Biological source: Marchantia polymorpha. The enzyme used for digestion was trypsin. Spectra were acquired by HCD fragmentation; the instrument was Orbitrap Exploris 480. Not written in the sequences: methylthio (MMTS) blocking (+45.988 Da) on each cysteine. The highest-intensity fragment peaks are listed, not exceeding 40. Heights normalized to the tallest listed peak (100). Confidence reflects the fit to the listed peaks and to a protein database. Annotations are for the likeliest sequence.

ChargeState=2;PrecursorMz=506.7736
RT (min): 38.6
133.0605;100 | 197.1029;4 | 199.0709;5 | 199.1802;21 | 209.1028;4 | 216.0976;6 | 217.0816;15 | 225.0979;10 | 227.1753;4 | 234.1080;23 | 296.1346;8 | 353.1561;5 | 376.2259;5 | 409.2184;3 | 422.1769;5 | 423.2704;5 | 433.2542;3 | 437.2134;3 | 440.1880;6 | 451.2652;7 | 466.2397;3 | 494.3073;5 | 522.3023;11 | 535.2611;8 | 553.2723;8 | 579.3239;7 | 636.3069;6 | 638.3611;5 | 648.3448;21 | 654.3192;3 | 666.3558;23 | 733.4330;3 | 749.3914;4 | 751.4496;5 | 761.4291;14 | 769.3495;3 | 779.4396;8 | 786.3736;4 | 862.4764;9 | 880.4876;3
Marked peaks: 133.0605 y1 +N | 234.1080 y2 +T | 786.3736 y8 | 227.1753 b2 +LI | 451.2652 b4 +SH | 522.3023 b5 +A | 579.3239 b6 +G | 666.3558 b7 +S | 779.4396 b8 +L | 880.4876 b9 +T | 216.0976 y2-18 | 217.0816 y2-17 | 769.3495 y8-17 | 433.2542 b4-18 | 648.3448 b7-18 | 761.4291 b8-18 | 862.4764 b9-18 | 199.1802 a2 | 423.2704 a4 | 494.3073 a5 | 638.3611 a7 | 751.4496 a8 | 197.1029 int(SH-28) | 209.1028 int(HA) | 225.0979 int(SH) | 296.1346 int(SHA) | 353.1561 int(SHAG) | 409.2184 int(ISHA)
ID: LISHAGSLTN
Posterior probability: 0.99
Modifications: none
Molecular formula: C43H73N13O15
Intensity explained: 85%
Protein: Nucleolar protein 56 (AXG93_2415s1090, A0A176VUP9)
Precursor neutral mass: 1011.533 Da